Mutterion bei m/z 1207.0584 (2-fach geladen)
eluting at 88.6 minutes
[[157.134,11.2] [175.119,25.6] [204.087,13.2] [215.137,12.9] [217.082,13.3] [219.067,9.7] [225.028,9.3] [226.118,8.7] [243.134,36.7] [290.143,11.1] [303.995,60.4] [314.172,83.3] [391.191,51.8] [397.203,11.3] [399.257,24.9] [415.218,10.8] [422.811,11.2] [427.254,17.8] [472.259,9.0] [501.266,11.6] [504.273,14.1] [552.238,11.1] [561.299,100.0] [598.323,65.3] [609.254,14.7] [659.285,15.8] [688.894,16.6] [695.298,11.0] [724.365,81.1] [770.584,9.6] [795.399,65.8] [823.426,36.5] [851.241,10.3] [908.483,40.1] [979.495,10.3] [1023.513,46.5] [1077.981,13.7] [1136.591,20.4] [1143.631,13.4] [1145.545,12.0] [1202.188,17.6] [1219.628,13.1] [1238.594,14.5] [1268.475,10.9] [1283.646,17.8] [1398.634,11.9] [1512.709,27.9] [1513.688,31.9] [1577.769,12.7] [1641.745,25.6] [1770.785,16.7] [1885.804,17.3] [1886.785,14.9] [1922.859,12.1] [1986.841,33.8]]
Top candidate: LEAITDEENDM[Oxidation]LDLAYGLTDR, 99%
Modified residues: oxidation on M11
Theoretical neutral mass: 2412.1003 Da
Protein match: Adrenodoxin, mitochondrial (FDX1, P00257)
Taxon: Bos taurus
Peaks accounted for:
[[157.134,11.2][?] [175.119,25.6][y1] [204.087,13.2][?] [215.137,12.9][a2] [217.082,13.3][TD internal] [219.067,9.7][?] [225.028,9.3][?] [226.118,8.7][?] [243.134,36.7][b2] [290.143,11.1][y2] [303.995,60.4][?] [314.172,83.3][b3] [391.191,51.8][y3] [397.203,11.3][?] [399.257,24.9][?] [415.218,10.8][EAIT internal] [422.811,11.2][?] [427.254,17.8][b4] [472.259,9.0][?] [501.266,11.6][?] [504.273,14.1][y4] [552.238,11.1][?] [561.299,100.0][y5] [598.323,65.3][?] [609.254,14.7][?] [659.285,15.8][?] [688.894,16.6][?] [695.298,11.0][?] [724.365,81.1][y6] [770.584,9.6][?] [795.399,65.8][y7] [823.426,36.5][?] [851.241,10.3][?] [908.483,40.1][y8] [979.495,10.3][?] [1023.513,46.5][y9] [1077.981,13.7][?] [1136.591,20.4][y10] [1143.631,13.4][?] [1145.545,12.0][?] [1202.188,17.6][?] [1219.628,13.1][y11-CH4SO] [1238.594,14.5][?] [1268.475,10.9][?] [1283.646,17.8][y11] [1398.634,11.9][y12] [1512.709,27.9][y13] [1513.688,31.9][?] [1577.769,12.7][?] [1641.745,25.6][y14] [1770.785,16.7][y15] [1885.804,17.3][y16] [1886.785,14.9][?] [1922.859,12.1][y17-CH4SO] [1986.841,33.8][y17]]

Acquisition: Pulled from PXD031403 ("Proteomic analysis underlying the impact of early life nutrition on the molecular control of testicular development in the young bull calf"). The sample was taken from Bos taurus. Experimental condition: material: testes parenchyma. Proteins were proteolysed with trypsin. Fragmentation was carried out by HCD, with Q Exactive as the instrument.